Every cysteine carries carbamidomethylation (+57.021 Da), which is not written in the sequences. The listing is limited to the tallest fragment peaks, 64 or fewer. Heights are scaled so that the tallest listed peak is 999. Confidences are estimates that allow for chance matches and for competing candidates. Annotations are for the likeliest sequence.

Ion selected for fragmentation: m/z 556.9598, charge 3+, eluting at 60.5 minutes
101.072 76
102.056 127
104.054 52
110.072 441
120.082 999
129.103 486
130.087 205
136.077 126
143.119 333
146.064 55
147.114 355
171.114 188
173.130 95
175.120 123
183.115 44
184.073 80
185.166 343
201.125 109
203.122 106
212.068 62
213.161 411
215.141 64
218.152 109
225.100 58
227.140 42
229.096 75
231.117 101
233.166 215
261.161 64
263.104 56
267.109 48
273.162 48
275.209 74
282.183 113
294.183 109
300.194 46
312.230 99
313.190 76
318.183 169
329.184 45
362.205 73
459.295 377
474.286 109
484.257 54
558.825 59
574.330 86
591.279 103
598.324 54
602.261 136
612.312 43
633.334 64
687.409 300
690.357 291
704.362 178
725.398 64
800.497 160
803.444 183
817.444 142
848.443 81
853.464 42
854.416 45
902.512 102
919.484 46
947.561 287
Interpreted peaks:
147.114	y1 +K
218.152	y2 +A
484.257	y4 +HE
612.312	y5 +Q
725.398	y6 +I
853.464	y7 +Q
229.096	b2 +NN
129.103	y1-H2O
130.087	y1-NH3
201.125	y2-NH3
329.184	y3-H2O
212.068	b2-NH3
101.072	imm Q
102.056	imm E
110.072	imm H
Putative peptide: NNSHLLHQIQHEAK, 0.99
Modifications: none
Molecular formula: C71H113N25O22
Explained intensity: 24%
Protein: Dihydrolipoyl dehydrogenase (LPD1, Q59RQ6)
Residues: 77-90
Taxon: Candida albicans
Observed mass: 1667.858 Da
Peptide ends: one end was not made by the enzyme
Order not fixed by the main ion series: S3-H7, H11-E12

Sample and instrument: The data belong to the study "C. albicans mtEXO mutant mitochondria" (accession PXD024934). This one is from Candida albicans. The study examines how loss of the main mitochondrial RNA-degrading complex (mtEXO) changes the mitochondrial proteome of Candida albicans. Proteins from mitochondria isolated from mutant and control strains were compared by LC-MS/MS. Isolated mitochondria; filter-aided sample preparation with trypsin digestion on 30 kDa spin filters; LC-MS/MS on an LTQ Orbitrap Elite. Proteolysis was carried out with trypsin. Spectra were acquired by HCD fragmentation; the instrument was LTQ Orbitrap Elite.